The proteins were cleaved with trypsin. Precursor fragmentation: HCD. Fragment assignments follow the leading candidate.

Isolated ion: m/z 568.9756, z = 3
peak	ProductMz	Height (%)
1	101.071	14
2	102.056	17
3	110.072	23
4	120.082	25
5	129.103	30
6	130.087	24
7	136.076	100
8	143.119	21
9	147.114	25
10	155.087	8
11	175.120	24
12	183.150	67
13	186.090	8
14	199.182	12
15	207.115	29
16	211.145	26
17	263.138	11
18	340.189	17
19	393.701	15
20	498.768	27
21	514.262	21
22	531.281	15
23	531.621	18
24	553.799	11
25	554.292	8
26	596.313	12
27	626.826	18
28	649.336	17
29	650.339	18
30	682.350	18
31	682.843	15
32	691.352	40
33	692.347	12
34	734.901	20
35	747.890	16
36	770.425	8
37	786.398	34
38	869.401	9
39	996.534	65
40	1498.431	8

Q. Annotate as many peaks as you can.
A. imm Q (101.07), imm E (102.06), imm H (110.07), imm F (120.08), a2 (183.15), internal GQ (186.09), b2 (211.15), y2 (263.14), internal PIE (340.19), y6++ (393.70), y8++ (498.77), y14+++ (531.28), y9-H2O++ (553.80), y9-NH3++ (554.29), y11++ (626.83), y5 (649.34), y12-H2O++ (682.35), y12-NH3++ (682.84), y12++ (691.35), y13++ (747.89), b14++ (770.43), y6 (786.40), y8 (996.53)

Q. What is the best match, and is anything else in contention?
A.
- IPIEAGQPLHETRPF (prob. 99%)